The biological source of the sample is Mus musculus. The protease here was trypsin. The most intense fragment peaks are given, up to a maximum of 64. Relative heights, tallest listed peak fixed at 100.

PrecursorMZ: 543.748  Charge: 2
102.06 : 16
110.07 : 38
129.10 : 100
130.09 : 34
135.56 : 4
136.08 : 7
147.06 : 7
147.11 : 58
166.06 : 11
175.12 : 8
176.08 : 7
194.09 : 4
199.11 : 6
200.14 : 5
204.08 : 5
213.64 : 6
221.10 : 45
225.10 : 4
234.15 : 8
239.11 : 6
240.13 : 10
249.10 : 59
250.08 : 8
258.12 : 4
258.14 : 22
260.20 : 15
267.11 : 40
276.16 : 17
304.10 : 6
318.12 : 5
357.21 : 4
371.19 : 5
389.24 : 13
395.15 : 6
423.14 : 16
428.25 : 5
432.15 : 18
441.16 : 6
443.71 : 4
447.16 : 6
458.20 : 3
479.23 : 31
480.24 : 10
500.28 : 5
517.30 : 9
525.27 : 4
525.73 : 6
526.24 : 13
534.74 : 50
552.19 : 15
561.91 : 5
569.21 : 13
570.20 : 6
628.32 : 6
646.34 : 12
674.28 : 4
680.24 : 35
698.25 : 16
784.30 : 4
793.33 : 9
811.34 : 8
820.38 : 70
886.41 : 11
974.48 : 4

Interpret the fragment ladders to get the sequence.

The precursor at m/z 543.748 with charge 2+ has a neutral mass of 1085.481 Da.

y ions: C-terminus first, starting mass water plus a proton (19.018):
y1 147.11: +128.09 = K
y2 276.16: +129.05 = E
y3 389.24: +113.08 = L/I
y4 517.30: +128.06 = Q
y5 646.34: +129.04 = E
y(n) 820.38: +174.04 = a stretch that the mass alone does not identify
Beyond the last y ion, up to the whole peptide (MH+): 266.11 = a mass that would fit E + H

b ions in order from the N-terminus, measured from a proton (1.007):
b2 267.11: +266.10 = a mass that would fit E + H
b(n) 441.16: +174.05 = a gap consistent with S + S
b(n) 570.20: +129.04 = E
b(n) 698.25: +128.05 = Q
b(n) 811.34: +113.09 = L/I
From the last b ion up to MH+ less water: 257.14 = a mass that would fit E + K, or R + T

Sequence with mass gaps: [gap 266.10][gap 174.05]EQLEK. L stands for leucine or isoleucine, which have the same mass.

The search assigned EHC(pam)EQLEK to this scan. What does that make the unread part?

EH weighs 266.102, for the gap of 266.10.
C(pam) weighs 174.046, for the gap of 174.05.
Total: 1085.481 Da calculated, 1085.481 Da from the precursor.

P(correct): 0.90
Ions assigned: 102.06 = a(1) | 110.07 = H immonium | 129.10 = y(1)-H2O | 130.09 = y(1)-NH3 | 147.11 = y(1) | 239.11 = a(2) | 249.10 = b(2)-H2O | 258.14 = y(2)-H2O | 267.11 = b(2) | 276.16 = y(2) | 304.10 = int. C(pam)E | 371.19 = int. EQL | 389.24 = y(3) | 423.14 = b(3)-H2O | 432.15 = int. C(pam)EQ | 441.16 = b(3) | 479.23 = y(7)++ | 500.28 = y(4)-NH3 | 517.30 = y(4) | 534.74 = p-H2O++ | 552.19 = b(4)-H2O | 569.21 = int. HC(pam)EQ | 570.20 = b(4) | 628.32 = y(5)-H2O | 646.34 = y(5) | 680.24 = b(5)-H2O | 698.25 = b(5) | 793.33 = b(6)-H2O | 811.34 = b(6) | 820.38 = y(6)